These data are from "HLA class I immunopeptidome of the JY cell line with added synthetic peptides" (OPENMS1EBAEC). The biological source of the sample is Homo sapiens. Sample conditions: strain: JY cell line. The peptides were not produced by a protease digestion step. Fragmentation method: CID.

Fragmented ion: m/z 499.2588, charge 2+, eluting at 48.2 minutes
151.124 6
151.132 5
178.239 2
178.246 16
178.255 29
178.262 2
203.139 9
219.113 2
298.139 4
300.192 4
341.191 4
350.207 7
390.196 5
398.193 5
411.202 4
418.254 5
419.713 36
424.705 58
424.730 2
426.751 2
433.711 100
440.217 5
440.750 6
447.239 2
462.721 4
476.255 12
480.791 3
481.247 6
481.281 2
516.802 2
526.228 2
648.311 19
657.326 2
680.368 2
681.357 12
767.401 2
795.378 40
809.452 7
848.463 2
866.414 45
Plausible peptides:
#1 SPRSGYFAL (very high, 99%)
Modifications: none | Chemical formula: C46H68N12O13 | Error: +0.2 ppm | Explained intensity: 61% | Cleavages seen: 4 of 8 | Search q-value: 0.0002 | From protein: U3 small nucleolar RNA-associated protein 18 homolog (UTP18, Q9Y5J1) | Location: 530-538 | Protein's organism: Homo sapiens | Neutral mass: 996.503 Da
Labelled peaks: 203.14 = y2, 219.11 = internal FA, 341.19 = b3, 350.21 = y3, 398.19 = b7²⁺, 411.20 = b4-NH3, 424.71 = b8-H2O²⁺, 433.71 = b8²⁺, 648.31 = b6, 657.33 = y6, 795.38 = b7, 866.41 = b8